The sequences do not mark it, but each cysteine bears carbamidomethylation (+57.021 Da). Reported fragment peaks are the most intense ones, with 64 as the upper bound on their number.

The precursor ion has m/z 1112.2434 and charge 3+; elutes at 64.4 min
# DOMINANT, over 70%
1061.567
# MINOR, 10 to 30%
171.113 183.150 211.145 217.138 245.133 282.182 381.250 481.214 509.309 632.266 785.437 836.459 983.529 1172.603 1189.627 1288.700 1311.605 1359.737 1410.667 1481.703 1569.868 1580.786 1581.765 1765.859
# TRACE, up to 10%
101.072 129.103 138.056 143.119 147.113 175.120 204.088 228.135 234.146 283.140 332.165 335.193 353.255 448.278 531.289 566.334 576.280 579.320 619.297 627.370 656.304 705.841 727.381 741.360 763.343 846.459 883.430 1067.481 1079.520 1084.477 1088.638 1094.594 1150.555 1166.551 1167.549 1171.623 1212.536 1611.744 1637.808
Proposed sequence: MISPSSESHQQVVAVGQPLAVQPQGTVMLTSK
Confidence: very strong, 99%
Theoretical neutral mass: 3333.7061 Da | Share of listed intensity explained: 80% | Source protein: Protein MON2 homolog (MON2, Q7Z3U7) | Protein positions: 644-675 | Species: Homo sapiens | Neutral mass: 3333.708 Da
Labelled peaks: 101.072 [immonium Q]; 129.103 [y1-H2O]; 143.119 [internal VA-CO]; 147.113 [y1]; 171.113 [internal VA]; 183.150 [internal PL-CO]; 211.145 [internal PL]; 217.138 [a2]; 228.135 [internal QV]; 234.146 [y2]; 245.133 [b2]; 282.182 [internal PLA]; 283.140 [internal GQP]; 332.165 [b3]; 335.193 [y3]; 381.250 [internal PLAV]; 448.278 [y4]; 481.214 [internal SHQQ]; 509.309 [internal PLAVQ]; 531.289 [y10++]; 579.320 [y5]; 656.304 [b12++]; 705.841 [b13++]; 741.360 [b14++]; 785.437 [y15++]; 836.459 [y8]; 883.430 [b17++]; 1061.567 [y10]; 1084.477 [b10]; 1171.623 [y11-H2O]; 1172.603 [y11-NH3]; 1189.627 [y11]; 1212.536 [b11]; 1288.700 [y12]; 1311.605 [b12]; 1359.737 [y13]; 1410.667 [b13]; 1481.703 [b14]; 1569.868 [y15]; 1580.786 [b15]; 1637.808 [b16]; 1765.859 [b17]

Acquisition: The sample was prepared from Homo sapiens. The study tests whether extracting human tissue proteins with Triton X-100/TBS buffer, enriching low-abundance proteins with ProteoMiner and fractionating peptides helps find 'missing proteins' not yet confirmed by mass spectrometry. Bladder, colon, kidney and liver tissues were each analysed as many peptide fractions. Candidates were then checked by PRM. Experimental condition: material: kidney tissue; method: LC-MS/MS, Q Exactive HF. The peptide ions were fragmented by HCD.